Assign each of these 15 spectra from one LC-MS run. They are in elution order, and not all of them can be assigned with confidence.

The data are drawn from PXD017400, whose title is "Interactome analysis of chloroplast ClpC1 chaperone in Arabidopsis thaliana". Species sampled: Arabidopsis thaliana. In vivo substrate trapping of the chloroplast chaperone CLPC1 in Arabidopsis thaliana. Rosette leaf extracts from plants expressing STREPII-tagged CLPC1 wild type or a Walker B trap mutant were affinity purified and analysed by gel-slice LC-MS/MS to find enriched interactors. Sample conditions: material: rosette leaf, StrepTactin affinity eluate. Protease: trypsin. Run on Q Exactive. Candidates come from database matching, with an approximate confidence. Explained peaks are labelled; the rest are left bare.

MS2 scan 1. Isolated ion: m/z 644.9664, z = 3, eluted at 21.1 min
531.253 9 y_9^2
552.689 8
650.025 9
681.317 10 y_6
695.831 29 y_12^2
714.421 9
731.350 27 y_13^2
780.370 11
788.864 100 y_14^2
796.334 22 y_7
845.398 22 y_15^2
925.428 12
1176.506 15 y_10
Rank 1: DGAIDATIDHKN[Deamidated]GC[Carbamidomethyl]MVSK 0.85

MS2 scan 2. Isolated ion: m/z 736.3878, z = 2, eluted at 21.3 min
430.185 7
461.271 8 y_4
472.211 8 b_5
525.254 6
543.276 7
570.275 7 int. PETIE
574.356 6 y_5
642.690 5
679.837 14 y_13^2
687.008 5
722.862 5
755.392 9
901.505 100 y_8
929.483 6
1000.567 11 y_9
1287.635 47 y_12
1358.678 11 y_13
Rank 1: IAS[Formyl]GDVPETIEGKK 0.40

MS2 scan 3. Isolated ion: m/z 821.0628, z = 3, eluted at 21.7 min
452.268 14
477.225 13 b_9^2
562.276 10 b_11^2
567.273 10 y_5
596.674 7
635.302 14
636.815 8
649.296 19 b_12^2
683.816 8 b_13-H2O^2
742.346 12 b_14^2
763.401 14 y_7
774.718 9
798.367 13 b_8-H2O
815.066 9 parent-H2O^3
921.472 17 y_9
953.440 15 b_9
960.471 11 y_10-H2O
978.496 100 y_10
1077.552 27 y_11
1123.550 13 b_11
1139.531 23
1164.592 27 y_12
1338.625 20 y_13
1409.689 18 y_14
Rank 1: LADSDGKEHVAC[Propionamide]SVGTGPVDAAYK 0.40

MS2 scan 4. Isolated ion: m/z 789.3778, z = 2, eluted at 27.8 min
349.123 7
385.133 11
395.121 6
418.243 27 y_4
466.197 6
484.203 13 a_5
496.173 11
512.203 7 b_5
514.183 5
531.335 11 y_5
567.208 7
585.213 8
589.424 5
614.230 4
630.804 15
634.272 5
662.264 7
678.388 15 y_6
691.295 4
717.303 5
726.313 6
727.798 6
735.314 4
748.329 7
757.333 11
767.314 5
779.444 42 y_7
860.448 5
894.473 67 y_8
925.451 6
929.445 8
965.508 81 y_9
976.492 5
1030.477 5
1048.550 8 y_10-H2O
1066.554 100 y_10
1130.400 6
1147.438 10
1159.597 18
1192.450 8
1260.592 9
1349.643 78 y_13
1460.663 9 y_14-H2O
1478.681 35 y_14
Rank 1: VED[Dehydrated]GETADTFIVSGR 0.55 or VEDGE[Dehydrated]TADTFIVSGR 0.35
Too few site-determining ions to place the modification firmly.

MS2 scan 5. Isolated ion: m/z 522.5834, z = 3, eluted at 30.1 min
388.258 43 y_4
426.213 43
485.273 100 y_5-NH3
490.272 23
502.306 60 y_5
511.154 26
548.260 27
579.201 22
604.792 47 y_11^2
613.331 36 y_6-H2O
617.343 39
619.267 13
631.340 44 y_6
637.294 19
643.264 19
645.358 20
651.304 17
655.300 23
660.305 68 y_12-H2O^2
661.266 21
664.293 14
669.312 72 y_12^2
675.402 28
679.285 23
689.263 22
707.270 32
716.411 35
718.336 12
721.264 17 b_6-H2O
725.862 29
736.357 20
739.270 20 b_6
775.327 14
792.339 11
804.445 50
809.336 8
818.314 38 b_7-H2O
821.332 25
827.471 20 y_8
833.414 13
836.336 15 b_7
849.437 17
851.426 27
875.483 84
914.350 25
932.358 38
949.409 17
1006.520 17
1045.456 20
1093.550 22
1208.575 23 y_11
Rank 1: EVELEDPVENIGAK with an aluminium ion in place of three protons (+23.958 Da) (unlocalised) 0.90

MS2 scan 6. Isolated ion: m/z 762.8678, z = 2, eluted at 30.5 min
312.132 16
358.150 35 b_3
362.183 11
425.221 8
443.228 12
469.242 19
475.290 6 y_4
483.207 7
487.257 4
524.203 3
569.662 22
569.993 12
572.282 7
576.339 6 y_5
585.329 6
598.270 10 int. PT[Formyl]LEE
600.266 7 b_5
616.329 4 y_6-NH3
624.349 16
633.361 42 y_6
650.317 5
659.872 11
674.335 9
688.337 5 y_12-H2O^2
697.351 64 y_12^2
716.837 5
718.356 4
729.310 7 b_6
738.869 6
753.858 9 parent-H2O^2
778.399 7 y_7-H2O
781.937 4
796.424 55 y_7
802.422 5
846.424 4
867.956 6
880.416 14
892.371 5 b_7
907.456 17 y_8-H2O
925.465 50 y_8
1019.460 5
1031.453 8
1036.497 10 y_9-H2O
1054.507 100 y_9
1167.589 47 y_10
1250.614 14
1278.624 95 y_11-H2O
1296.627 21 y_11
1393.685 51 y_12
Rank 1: MPT[Formyl]LEEYGTNLTK 0.90

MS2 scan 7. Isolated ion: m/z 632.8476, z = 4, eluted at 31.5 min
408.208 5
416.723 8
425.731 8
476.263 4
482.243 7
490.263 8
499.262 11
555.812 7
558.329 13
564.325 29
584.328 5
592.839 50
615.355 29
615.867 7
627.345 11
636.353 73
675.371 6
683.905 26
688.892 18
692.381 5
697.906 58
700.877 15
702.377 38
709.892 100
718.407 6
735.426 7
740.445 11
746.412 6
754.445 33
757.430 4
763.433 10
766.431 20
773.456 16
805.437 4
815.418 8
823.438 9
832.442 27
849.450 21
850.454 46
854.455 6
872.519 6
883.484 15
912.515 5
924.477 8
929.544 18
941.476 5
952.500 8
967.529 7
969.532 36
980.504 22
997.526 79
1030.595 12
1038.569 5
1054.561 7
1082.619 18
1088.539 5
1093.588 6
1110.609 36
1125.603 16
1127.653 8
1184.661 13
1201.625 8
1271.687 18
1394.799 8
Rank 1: unidentified

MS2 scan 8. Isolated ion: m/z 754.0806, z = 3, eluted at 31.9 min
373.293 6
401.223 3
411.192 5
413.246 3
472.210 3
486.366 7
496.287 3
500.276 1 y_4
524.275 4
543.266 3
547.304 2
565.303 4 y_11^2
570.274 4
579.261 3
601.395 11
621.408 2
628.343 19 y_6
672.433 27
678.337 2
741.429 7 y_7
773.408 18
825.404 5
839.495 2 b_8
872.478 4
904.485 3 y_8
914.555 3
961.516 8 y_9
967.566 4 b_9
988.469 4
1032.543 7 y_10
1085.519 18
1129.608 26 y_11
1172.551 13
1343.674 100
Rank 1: LKVSPNSLQYPAGYLGAVPER via the M+1 peak 0.90

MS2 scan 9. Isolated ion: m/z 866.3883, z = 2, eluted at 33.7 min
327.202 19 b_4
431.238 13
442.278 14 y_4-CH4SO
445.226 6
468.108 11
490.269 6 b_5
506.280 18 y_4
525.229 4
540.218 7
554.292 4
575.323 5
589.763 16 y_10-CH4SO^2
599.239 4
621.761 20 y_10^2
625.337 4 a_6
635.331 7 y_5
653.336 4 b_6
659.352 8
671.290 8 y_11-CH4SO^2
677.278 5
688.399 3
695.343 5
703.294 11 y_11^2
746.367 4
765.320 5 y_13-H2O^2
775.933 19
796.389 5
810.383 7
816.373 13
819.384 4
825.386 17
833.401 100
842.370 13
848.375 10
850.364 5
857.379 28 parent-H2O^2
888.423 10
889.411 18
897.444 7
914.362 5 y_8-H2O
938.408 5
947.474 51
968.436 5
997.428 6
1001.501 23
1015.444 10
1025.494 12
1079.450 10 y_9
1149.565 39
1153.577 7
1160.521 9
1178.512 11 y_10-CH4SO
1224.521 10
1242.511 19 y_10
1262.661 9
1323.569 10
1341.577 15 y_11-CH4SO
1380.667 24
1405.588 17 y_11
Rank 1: ALAAYYFGSEEAM[Oxidation]IR, carrying an aluminium ion in place of three protons (+23.958 Da) at an undetermined site 0.40

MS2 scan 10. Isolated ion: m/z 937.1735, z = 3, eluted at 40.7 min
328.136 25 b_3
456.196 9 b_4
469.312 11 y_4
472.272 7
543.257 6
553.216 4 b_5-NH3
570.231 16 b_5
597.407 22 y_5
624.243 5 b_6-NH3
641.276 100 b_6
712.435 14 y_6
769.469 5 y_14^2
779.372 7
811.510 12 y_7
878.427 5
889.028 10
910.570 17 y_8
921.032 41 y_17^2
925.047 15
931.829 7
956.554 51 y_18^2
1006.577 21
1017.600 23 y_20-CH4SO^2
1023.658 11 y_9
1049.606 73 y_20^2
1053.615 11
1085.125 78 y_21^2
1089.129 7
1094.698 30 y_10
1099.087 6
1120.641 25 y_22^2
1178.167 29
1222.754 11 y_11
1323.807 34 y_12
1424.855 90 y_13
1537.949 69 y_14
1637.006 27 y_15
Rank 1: C[Pyro-carbamidomethyl]ALQNAASVAGM[Oxidation]VLTTQAIVVDKPKPK 0.70

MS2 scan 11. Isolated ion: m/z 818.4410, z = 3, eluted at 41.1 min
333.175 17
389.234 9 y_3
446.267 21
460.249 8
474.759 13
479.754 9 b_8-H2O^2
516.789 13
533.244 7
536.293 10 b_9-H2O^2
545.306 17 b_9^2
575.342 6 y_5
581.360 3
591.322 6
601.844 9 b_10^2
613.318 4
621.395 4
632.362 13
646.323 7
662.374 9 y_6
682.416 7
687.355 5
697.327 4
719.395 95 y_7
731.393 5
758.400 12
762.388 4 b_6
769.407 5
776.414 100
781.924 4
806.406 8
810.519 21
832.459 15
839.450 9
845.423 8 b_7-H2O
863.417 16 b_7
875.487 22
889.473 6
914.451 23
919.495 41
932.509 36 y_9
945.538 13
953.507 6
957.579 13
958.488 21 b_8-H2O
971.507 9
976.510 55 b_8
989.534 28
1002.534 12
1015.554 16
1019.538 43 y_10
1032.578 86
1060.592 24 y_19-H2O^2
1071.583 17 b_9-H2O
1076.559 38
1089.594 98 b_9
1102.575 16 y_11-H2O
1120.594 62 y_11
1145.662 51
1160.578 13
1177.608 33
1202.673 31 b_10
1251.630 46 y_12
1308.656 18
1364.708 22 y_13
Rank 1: TVDFK[Carbamidomethyl]NTLLIMTSNVGSSVIEK 0.35 or TVDFKNTLLIMTSNVGSSVIE[Carbamidomethyl]K 0.15 or TVD[Carbamidomethyl]FKNTLLIMTSNVGSSVIEK 0.10 or [Carbamidomethyl]-TVDFKNTLLIMTSNVGSSVIEK 0.10
Too few site-determining ions to place the modification firmly.

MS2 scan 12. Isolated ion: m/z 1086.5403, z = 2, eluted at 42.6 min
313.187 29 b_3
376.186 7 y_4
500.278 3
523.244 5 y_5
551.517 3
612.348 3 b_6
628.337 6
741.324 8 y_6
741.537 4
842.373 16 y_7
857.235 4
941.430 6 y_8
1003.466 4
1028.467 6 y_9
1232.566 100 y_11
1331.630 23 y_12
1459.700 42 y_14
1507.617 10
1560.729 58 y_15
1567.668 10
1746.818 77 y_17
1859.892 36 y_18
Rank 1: NVVLGETGAVFGSVTW[Dioxidation]FDGGK 0.90

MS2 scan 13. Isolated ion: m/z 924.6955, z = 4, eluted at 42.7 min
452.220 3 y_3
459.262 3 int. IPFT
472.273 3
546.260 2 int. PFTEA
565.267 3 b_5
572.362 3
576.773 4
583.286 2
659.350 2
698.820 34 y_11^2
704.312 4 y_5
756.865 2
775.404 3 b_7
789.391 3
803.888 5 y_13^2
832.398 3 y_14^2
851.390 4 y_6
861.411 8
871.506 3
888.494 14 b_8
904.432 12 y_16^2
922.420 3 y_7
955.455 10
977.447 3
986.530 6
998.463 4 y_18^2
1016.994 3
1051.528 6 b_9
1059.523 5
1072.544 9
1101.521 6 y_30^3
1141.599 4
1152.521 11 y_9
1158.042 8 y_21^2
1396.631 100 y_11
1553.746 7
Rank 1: TKYGDPLIYVTEN[Deamidated]GFSTSGGPIPFTEAFHDYNR via the M+1 peak 0.75 or TKYGDPLIYVTENGFSTSGGPIPFTEAFHDYNR via the M+2 peak 0.15
The extra dalton could be deamidation or an isotope peak.

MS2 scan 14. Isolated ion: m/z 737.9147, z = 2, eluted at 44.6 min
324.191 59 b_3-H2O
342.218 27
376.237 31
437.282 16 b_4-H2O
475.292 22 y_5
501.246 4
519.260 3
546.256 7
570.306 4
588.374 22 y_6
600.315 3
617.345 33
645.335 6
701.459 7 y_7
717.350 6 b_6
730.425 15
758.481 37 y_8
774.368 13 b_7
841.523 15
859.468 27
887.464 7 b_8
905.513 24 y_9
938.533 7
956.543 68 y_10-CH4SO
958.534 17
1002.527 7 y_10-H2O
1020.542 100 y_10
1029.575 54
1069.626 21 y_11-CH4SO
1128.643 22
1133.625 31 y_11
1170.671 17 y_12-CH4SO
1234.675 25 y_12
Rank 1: [Formyl]-VITLDM[Oxidation]GLLVAGTK 0.85

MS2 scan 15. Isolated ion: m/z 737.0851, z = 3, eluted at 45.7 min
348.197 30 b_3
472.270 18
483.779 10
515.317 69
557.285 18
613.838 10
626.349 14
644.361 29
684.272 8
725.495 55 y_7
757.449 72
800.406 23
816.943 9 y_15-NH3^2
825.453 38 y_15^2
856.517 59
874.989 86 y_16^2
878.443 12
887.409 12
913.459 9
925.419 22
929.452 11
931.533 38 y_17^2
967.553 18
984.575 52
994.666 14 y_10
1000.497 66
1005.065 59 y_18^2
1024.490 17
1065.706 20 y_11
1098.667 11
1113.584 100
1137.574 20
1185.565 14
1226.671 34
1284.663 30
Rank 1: SLFLVNDW[Dioxidation]HAGLVPILLAAK 0.35